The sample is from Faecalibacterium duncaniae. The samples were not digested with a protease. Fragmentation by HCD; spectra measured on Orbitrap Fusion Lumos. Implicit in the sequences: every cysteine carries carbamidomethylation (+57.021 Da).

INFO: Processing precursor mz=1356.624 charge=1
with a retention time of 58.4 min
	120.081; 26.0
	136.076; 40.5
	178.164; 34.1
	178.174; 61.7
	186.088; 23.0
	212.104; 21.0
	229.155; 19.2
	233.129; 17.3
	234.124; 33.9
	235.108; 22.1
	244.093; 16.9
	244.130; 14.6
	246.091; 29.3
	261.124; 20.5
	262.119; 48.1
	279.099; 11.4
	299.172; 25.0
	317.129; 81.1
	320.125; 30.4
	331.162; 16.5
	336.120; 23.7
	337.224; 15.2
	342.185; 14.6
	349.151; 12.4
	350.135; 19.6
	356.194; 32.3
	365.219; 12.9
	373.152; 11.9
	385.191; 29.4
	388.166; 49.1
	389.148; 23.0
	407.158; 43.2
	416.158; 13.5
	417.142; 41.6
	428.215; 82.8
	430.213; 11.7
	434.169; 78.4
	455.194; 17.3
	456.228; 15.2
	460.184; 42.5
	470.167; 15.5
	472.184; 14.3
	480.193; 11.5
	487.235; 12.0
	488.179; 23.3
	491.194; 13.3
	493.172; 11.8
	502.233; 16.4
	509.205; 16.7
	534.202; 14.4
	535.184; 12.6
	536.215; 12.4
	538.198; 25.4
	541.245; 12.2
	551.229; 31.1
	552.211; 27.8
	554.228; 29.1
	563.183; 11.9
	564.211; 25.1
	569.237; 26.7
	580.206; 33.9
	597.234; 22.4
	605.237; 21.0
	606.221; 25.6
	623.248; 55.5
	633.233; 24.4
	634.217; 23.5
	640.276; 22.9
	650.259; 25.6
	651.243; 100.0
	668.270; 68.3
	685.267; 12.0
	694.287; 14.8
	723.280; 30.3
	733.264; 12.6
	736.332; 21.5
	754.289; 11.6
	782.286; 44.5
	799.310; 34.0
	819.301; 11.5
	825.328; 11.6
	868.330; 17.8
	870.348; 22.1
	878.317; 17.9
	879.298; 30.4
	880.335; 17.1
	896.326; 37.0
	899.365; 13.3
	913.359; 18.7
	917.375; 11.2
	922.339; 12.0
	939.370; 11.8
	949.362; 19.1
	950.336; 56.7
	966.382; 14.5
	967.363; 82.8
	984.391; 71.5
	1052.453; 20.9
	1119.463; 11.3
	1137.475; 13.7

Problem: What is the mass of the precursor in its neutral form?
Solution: 1355.617 Da = 1 × (m/z − 1.00728).

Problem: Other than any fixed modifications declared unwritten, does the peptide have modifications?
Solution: No modification to report.

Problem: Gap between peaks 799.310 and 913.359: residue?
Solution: The spacing of 114.049 matches asparagine (N), whose residue mass is 114.043.

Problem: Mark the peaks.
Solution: 120.081 = Imm-F | 136.076 = Imm-Y | 234.124 = a2 | 262.119 = b2 | 299.172 = NAL internal | 317.129 = AMN internal | 320.125 = FGD internal | 336.120 = GDY internal | 350.135 = DYA internal | 356.194 = NALG internal | 388.166 = AMNA internal | 407.158 = GDYA internal | 430.213 = MNAL internal | 434.169 = b4 | 480.193 = YAMN internal | 569.237 = a5 | 597.234 = b5 | 640.276 = a6 | 650.259 = b6-H2O | 651.243 = b6-NH3 | 668.270 = b6 | 782.286 = b7-NH3 | 799.310 = b7 | 896.326 = b8-NH3 | 913.359 = b8 | 966.382 = b9-H2O | 967.363 = b9-NH3 | 984.391 = b9 | 1137.475 = b11-NH3

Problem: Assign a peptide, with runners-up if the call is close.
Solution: NFGDYAMNALGIA
ID confidence: firm, 99%

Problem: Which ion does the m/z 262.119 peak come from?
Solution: The ion b2 accounts for m/z 262.119: the first 2 residues (NF), charge 1+.

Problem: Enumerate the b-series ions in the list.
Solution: b2, b4, b5, b6, b7, b8 and b9.

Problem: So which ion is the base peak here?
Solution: m/z 651.243 is labelled b6-NH3, which refers to the first 6 residues (NFGDYA), charge 1+ after loss of ammonia.

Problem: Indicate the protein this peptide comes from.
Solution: Microbial anti-inflammatory molecule (FAEPRAA2165_01342, C7H4X2), residues 99 to 111.